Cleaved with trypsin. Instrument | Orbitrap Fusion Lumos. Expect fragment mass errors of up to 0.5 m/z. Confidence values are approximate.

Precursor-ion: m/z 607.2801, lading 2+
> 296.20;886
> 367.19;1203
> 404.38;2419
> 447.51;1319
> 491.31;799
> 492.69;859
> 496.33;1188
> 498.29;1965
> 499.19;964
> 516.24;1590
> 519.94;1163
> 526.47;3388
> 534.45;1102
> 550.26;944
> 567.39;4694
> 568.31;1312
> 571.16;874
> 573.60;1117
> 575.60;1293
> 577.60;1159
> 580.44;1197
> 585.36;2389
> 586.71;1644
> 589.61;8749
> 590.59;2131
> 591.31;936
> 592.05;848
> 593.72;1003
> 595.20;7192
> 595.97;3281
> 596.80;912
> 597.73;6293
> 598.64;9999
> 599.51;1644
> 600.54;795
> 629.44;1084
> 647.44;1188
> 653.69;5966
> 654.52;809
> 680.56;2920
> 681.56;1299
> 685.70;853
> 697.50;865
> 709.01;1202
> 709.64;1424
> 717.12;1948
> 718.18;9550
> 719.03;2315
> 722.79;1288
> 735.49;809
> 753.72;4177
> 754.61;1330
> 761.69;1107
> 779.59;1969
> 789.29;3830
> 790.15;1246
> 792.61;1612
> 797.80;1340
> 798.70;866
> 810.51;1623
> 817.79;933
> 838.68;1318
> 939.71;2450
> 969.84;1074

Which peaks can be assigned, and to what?
y4 (404.38), y5 (567.39), y6 (680.56), y8 (838.68), b5 (534.45), b6 (647.44), b7 (810.51), b5-H2O (516.24), b6-H2O (629.44), prec-H2O^2 (598.64), y5 iso1 (568.31), y6 iso1 (681.56)

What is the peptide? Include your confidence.
1. EDMGTLYSAAR [99%]

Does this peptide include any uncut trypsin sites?
The peptide contains none.

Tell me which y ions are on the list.
y4, y5, y6 and y8.

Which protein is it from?
Tyrosinase copper-binding domain-containing protein (SELMODRAFT_164684, D8QTP9), residues 350 to 360; it is shared, with other genes numbering 1.

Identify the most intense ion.
Identity of m/z 598.64: prec-H2O^2 - the whole peptide after loss of water.